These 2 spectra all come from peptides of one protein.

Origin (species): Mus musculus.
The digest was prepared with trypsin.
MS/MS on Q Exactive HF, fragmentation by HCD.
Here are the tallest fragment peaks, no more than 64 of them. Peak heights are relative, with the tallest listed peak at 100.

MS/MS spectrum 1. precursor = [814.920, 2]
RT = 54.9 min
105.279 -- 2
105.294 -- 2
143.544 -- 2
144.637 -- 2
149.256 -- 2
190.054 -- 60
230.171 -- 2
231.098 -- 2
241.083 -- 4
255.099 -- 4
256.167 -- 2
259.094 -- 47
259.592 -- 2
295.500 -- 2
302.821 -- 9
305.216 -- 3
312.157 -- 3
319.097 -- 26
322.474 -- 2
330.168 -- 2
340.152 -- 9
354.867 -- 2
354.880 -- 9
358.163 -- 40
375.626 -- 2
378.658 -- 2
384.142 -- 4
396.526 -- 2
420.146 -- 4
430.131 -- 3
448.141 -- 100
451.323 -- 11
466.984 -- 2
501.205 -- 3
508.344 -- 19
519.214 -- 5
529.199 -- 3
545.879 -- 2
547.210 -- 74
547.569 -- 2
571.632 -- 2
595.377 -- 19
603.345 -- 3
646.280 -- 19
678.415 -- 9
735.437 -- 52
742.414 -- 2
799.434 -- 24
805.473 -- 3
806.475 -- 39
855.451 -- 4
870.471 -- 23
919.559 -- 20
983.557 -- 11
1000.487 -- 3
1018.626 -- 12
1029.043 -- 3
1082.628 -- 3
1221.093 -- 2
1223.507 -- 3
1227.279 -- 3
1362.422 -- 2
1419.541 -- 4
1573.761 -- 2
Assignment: [Acetyl]-M[Oxidation]EEVVIAGM[Oxidation]SGK[TMTpro] - very high
Annotation: b1 = 190.054, internal-EE-CO = 231.098, internal-EE-H2O = 241.083, b2-CH4SO = 255.099, internal-EE = 259.094, cleaved tag = 305.216, b2 = 319.097, internal-EEV-H2O = 340.152, internal-EEV = 358.163, b3-CH4SO = 384.142, a3 = 420.146, b3-H2O = 430.131, b3 = 448.141, y1 = 451.323, y2 = 508.344, a4 = 519.214, b4-H2O = 529.199, b4 = 547.210, y3 = 595.377, b5 = 646.280, y4-CH4SO = 678.415, y5-CH4SO = 735.437, y4 = 742.414, y5 = 799.434, y6-CH4SO = 806.475, y6 = 870.471, y7-CH4SO = 919.559, y7 = 983.557, y8-CH4SO = 1018.626, y8 = 1082.628

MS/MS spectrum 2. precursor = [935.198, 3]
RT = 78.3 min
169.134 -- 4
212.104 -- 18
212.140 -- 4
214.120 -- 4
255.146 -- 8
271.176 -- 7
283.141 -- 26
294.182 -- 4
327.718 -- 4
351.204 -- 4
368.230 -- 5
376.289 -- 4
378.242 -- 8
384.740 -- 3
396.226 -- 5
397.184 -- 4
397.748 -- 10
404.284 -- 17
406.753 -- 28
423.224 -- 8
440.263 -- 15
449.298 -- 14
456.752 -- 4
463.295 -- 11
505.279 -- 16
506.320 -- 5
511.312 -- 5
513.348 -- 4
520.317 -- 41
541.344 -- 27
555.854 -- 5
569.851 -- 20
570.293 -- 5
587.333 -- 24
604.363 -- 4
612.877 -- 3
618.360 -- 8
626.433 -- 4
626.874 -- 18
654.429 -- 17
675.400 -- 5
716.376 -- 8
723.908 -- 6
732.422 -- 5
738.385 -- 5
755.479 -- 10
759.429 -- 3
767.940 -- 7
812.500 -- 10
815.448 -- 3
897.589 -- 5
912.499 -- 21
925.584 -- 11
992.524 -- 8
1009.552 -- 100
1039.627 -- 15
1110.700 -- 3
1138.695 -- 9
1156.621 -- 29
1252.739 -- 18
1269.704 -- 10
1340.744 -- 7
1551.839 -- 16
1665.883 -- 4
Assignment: [TMTpro]-VHLTGINVNPNALFPPVEFPAPR - very high
Annotation: internal-NP = 212.104, internal-NV = 214.120, y2-NH3 = 255.146, b2(2+) = 271.176, internal-PNA = 283.141, internal-PPV = 294.182, b3(2+) = 327.718, a1 = 376.289, b4(2+) = 378.242, internal-PNAL = 396.226, internal-NPNA = 397.184, b5-H2O(2+) = 397.748, b1 = 404.284, b5(2+) = 406.753, internal-PPVE = 423.224, y4 = 440.263, y8(2+) = 456.752, b6(2+) = 463.295, y9(2+) = 505.279, b7-H2O(2+) = 511.312, a2 = 513.348, b7(2+) = 520.317, b2 = 541.344, b8(2+) = 569.851, internal-PPVEF = 570.293, y5 = 587.333, b9-NH3(2+) = 618.360, a3 = 626.433, b9(2+) = 626.874, b3 = 654.429, b10(2+) = 675.400, y6 = 716.376, b11-NH3(2+) = 723.908, b11(2+) = 732.422, b4 = 755.479, b12-NH3(2+) = 759.429, b12(2+) = 767.940, b5 = 812.500, y7 = 815.448, a6 = 897.589, y8 = 912.499, b6 = 925.584, y9-NH3 = 992.524, y9 = 1009.552, b7 = 1039.627, a8 = 1110.700, b8 = 1138.695, y10 = 1156.621, b9 = 1252.739, y11 = 1269.704, y12 = 1340.744, y14 = 1551.839, y15 = 1665.883

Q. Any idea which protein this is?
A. Fatty acid synthase (Fasn, P19096).